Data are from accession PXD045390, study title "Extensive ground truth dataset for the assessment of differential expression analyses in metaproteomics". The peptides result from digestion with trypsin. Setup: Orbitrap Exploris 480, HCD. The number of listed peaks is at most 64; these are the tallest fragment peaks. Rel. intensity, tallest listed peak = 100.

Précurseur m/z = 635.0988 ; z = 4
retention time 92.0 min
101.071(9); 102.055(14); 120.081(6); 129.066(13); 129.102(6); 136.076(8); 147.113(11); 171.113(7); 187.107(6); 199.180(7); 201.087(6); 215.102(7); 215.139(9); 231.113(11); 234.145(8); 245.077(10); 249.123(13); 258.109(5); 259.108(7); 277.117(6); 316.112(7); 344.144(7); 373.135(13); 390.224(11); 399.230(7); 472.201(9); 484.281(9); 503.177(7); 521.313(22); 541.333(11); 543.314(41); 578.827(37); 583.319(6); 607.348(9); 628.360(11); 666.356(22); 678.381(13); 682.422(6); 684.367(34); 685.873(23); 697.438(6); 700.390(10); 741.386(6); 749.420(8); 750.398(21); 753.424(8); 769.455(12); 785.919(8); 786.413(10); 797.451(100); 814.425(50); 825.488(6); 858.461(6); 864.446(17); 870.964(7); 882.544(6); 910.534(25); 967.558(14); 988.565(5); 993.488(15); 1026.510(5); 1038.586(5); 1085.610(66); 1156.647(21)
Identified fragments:
- 147.113: y1
- 234.145: y2
- 541.333: y5
- 697.438: y6
- 825.488: y7
- 988.565: y8
- 1085.610: y9
- 543.314: y9++
- 1156.647: y10
- 578.827: y10++
- 628.360: y11++
- 685.873: y12++
- 750.398: y13++
- 785.919: y14++
- 814.425: y15++
- 870.964: y16++
- 583.319: b5
- 684.367: b6
- 797.451: b7
- 399.230: b7++
- 910.534: b8
- 967.558: b9
- 484.281: b9++
- 1038.586: b10
- 666.356: b18+++
- 129.102: y1-H2O
- 741.386: y13-H2O++
- 390.224: b7-H2O++
- 769.455: a7
- 882.544: a8
- 129.066: internal GA
- 171.113: internal IG
- 187.107: internal DV-CO
- 201.087: internal AE
- 215.102: internal DV
- 215.139: internal IT
- 245.077: internal ED
- 258.109: internal GAE
- 316.112: internal AED
- 344.144: internal EDV
- 373.135: internal GAED
- 101.071: Imm-Q
- 102.055: Imm-E
- 136.076: Imm-Y
Match: DTRPITLIGAEDVAPYQRPPLSK - 50% / DTRPITLLGAEDVAPYQRPPLSK - 50%
These differ only by I and L, which have the same mass.
Probable co-eluting peptide: EFEDAAFALEK, 2+, precursor 635.30. Ions: b2 277.117, y5 607.348, y6 678.381, y7 749.420, y8 864.446, y9 993.488